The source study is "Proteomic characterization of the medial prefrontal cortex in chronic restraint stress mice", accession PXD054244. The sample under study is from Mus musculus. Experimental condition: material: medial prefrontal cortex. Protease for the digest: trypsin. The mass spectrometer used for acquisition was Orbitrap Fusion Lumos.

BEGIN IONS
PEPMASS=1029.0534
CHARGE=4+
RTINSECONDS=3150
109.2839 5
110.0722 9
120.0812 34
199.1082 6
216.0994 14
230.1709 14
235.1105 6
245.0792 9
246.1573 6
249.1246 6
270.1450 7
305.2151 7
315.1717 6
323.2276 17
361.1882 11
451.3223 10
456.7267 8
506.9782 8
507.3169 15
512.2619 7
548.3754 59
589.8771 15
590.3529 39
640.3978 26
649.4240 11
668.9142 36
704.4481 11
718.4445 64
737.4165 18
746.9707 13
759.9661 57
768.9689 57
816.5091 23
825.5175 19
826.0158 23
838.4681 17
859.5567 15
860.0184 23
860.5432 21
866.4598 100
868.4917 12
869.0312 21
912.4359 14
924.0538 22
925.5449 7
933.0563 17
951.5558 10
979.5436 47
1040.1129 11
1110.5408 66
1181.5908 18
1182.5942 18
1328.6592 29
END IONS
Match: [+304.2071]-K[+304.2071]LQAETGVTISQVDEETFSIFAPTPTAMHEAR
Estimated confidence: good
Modifications: a TMTpro tag on the N-terminus and a TMTpro tag on K1 | Calculated monoisotopic mass: 4112.1385 Da | Share of listed intensity explained: 59% | Cleavages seen: 15 of 31 | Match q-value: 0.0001 | Protein: Polyribonucleotide nucleotidyltransferase 1, mitochondrial (Pnpt1, Q8K1R3) | Taxon: Mus musculus | Neutral mass: 4112.184 Da | Stretches of unproven order: K1-E5, V13-D14, E15-I20, P23-T24, P25-M28, H29-E30, A31-R32
Fragment annotation:
- imm. H, 110.0722
- imm. F, 120.0812
- int. PT, 199.1082
- int. SQ, 216.0994
- int. FS, 235.1105
- int. DE, 245.0792
- y2, 246.1573
- int. TF, 249.1246
- int. APT, 270.1450
- cleaved tag, 305.2151
- y8^2, 456.7267
- y4, 512.2619
- b5^2, 589.8771
- b6^2, 640.3978
- b7^2, 668.9142
- b8^2, 718.4445
- b9-18^2, 759.9661
- b9^2, 768.9689
- b10-18^2, 816.5091
- b10^2, 825.5175
- b10^2 iso1, 826.0158
- b11-18^2, 860.0184
- b11^2, 869.0312
- y8, 912.4359
- b12-18^2, 924.0538
- b12^2, 933.0563
- b14^2, 1040.1129
- y10, 1110.5408
- y11, 1181.5908
- y11 iso1, 1182.5942
- y12, 1328.6592